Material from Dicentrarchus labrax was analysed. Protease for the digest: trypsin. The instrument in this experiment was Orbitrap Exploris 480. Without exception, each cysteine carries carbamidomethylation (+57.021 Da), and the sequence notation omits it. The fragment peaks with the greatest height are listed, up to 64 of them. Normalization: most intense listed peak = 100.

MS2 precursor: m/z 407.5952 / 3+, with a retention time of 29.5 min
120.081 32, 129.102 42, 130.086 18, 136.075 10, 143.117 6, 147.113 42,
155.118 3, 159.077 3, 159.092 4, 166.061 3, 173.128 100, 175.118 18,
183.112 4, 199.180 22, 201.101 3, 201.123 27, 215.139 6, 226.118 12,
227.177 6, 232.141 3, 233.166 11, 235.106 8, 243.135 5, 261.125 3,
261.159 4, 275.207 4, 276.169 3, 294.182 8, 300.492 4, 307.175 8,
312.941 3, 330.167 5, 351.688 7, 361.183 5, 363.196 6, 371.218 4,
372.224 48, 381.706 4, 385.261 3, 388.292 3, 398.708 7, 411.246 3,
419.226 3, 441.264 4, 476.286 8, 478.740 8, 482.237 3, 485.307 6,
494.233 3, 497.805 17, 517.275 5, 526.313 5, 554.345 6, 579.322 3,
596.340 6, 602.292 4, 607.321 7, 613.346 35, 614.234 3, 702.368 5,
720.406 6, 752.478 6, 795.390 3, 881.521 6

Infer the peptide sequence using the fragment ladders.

From precursor m/z 407.5952 and charge 3+, the neutral mass comes to 1219.764 Da.

The y-ion series, read from the C-terminus, with a start of 19.018 (water plus a proton):
y1 147.113: +128.095 = K
y2 275.207: +128.094 = K
y3 388.292: +113.085 = L/I
y ion 752.478: +364.186 = a gap (residues unknown)
y ion 881.521: +129.043 = E
Delta (MH+ - last y): 339.25 = a gap (residues unknown)

b ladder, read from the N-terminal end, beginning with a proton (1.007):
b2 227.177: +226.170 = tentatively L/I + L/I
b ion 720.406: +493.229 = a gap (residues unknown)

b 227.177 plus y 881.521 differs from the neutral mass plus two protons by 113.08 = L/I
b 720.406 plus y 752.478 differs from the neutral mass plus two protons by 251.11 = a gap (could be H + N, in either order)
b 720.406 plus y 388.292 differs from the neutral mass plus two protons by 113.08 = L/I

Together the steps give <gap 226.170>LE<gap 251.11>LLKK, with each open stretch written as its mass. Each L may be isoleucine.

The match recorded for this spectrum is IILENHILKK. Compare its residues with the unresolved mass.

- II: calculated 226.168, observed 226.170
- NH: calculated 251.102, observed 251.11
The whole peptide comes to 1219.765 Da, against 1219.764 measured.

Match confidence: very strong
Fragment assignments:
129.10: y1-H2O
130.09: y1-NH3
147.11: y1
199.18: a2
227.18: b2
275.21: y2
388.29: y3
441.26: y7²⁺
494.23: int. LENH
497.81: y8²⁺
554.35: y9²⁺
720.41: b6
752.48: y6
881.52: y7